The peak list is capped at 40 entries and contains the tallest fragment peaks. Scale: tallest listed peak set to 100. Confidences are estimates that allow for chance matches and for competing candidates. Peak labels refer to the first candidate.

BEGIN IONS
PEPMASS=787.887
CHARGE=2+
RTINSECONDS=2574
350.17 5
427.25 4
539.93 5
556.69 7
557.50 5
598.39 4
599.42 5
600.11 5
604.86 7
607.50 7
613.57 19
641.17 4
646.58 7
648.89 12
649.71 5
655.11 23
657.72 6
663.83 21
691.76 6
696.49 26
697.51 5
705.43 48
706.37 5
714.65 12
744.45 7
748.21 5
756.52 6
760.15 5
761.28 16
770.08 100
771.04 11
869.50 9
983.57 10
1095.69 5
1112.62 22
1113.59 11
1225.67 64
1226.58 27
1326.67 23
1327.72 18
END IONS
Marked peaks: 350.17: y3; 756.52: b6; 869.50: b7; 983.57: b8; 1112.62: b9; 1225.67: b10; 613.57: b10++; 1326.67: b11; 663.83: b11++; 714.65: b12++; 1095.69: b9-NH3; 705.43: b12-H2O++; 1113.59: b9 isotope; 1226.58: b10 isotope; 1327.72: b11 isotope
Proposed peptides:
1. LNENERLNEITTE	99%
Chemical formula: C64H107N19O27
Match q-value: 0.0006
Precursor neutral mass: 1573.759 Da
Stretches of unproven order: L1-R6

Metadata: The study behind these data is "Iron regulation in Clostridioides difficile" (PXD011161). The analysed material came from Clostridioides difficile 050-P50-2011. Conditions of this sample: material: cells (cytoplasmic proteome); genotype: wild type; treatment: low iron; dose: 0.2 µM iron; time: exponential growth phase; medium: Clostridium difficile minimal medium (CDMM). The proteins had been digested by trypsin. Precursors were fragmented using CID; instrument: LTQ Orbitrap Elite. Expect fragment mass errors of up to 0.5 m/z.